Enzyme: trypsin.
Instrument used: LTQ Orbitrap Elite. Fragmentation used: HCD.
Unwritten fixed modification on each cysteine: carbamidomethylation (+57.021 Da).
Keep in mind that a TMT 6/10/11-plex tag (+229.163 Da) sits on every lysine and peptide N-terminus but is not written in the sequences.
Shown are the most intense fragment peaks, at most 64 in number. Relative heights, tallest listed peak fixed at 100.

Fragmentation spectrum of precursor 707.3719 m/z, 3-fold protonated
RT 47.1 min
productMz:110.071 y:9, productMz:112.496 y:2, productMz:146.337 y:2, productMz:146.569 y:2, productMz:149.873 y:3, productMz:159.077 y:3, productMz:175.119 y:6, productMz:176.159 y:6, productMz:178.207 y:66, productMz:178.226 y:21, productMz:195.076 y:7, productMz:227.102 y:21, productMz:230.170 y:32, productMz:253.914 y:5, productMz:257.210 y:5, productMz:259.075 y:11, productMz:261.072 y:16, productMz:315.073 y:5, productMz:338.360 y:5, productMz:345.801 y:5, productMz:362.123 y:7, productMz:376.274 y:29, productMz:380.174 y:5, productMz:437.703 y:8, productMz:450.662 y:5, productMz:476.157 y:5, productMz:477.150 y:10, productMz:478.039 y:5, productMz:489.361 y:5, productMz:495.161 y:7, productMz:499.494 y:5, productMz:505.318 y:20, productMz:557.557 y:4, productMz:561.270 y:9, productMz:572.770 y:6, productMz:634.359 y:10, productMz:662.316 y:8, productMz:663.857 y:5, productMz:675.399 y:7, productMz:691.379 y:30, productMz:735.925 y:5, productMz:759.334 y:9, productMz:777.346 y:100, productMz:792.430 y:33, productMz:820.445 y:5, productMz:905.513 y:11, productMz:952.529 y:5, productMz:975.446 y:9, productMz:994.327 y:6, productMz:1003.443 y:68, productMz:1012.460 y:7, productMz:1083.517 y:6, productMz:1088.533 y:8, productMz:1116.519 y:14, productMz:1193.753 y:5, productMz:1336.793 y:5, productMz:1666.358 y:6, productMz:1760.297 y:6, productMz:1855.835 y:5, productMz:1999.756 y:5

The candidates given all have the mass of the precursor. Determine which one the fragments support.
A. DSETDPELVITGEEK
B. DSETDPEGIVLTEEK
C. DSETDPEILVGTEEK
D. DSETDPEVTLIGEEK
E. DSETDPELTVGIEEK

The answer is A. Matched b and y ion counts: 11 for A, 7 for B, 9 for C, 8 for D and 8 for E.

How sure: high, 99%
Assignments:
- int(TG), 159.077
- int(PE), 227.102
- intact tag, 230.170
- y1, 376.274
- y2, 505.318
- b3, 561.270
- y3, 634.359
- b4, 662.316
- y4, 691.379
- b5-H2O, 759.334
- b5, 777.346
- y5, 792.430
- y6, 905.513
- a7, 975.446
- b7, 1003.443
- a8, 1088.533
- b8, 1116.519